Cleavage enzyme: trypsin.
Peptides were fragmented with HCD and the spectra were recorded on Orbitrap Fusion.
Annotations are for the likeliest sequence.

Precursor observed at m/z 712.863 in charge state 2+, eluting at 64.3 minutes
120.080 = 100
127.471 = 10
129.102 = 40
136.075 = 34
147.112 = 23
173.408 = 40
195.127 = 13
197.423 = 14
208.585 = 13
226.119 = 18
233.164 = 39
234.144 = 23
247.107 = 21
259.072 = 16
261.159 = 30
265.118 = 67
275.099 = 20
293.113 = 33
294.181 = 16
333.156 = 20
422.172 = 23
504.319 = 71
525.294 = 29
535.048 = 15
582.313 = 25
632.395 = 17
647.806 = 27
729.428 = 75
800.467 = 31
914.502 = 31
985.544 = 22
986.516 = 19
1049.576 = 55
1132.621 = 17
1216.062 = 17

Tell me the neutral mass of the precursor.
M = (m/z − 1.00728) × 2 = 1423.711 Da.

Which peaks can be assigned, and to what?
y1 147.112, y2 294.181, y4 504.319, y6 729.428, y7 800.467, y8 914.502, y9 985.544, y10 1132.621, b2 293.113, y1-H2O 129.102, b2-H2O 275.099, b3-H2O 422.172, a2 265.118, internal PQ 226.119, internal IF-CO 233.164, internal IF 261.159, internal FAN 333.156, F immonium 120.080, Y immonium 136.075

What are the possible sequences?
EYFANAPQPIFK (0.99)